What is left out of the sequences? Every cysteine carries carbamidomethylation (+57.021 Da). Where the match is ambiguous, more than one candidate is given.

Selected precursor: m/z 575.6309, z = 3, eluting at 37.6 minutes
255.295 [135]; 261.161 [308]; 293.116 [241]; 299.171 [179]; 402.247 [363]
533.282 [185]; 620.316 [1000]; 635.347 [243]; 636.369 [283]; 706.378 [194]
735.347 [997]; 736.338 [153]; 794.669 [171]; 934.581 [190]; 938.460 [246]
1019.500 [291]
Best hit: LFFGVAAGNLDSMLNR (90%)
Molecular formula: C77H121N21O22S
Theoretical neutral mass: 1723.8716 Da
Mass error: -0.4 ppm
Matched intensity: 69%
Bonds covered: 7 of 15
Organism: Myxococcus xanthus
Order taken from the database: L1-F2, F3-A6, G8-L10, L14-R16
Peak identities:
261.16 b2
299.17 GVAA internal
402.25 y3
533.28 y4
620.32 y5
635.35 b6
735.35 y6
1019.50 y9

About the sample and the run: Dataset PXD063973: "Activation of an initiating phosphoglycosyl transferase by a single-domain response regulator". Species: Myxococcus xanthus DK 1622. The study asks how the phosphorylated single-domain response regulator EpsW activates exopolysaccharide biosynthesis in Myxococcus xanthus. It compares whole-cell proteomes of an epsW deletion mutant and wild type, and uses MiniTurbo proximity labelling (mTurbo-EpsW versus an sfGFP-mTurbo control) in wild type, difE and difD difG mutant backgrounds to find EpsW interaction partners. Enzyme used for proteolysis: trypsin. The fragmentation method was HCD, and the measurements were made on Orbitrap Exploris 480.